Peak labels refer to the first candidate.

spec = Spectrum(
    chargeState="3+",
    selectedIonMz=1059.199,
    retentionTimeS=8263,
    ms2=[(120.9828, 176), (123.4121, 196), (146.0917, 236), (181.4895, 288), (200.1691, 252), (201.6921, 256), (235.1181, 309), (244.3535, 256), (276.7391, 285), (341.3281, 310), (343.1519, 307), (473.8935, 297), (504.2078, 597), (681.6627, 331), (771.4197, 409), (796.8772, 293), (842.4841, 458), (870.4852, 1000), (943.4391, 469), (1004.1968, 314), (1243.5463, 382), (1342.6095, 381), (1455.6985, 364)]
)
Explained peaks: 943.4391: y7; 1243.5463: y10 +NAD; 1342.6095: y11 +V; 1455.6985: y12 +L; 796.8772: y13^2+ +H; 771.4197: b5; 870.4852: b6 +V; 842.4841: a6; 235.1181: internal PH; 504.2078: internal PYQD
ID: [TMT6plex]-QTPQSVPYQDLPHLVNADGQYLFC[Carbamidomethyl]R
Confidence: very likely
Elemental formula: C139[13C]4H216N37[15N]O42S; Monoisotopic mass: 3174.5760 Da; Intensity explained: 57%; Backbone bonds with an ion: 7 of 24; Species: Felis catus; Precursor neutral mass: 3174.575 Da

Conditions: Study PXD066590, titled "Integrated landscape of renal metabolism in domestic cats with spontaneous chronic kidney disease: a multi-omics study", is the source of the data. Sampled organism(s): Felis catus. The proteins were cleaved with trypsin. Analysis was carried out on Orbitrap Fusion Lumos.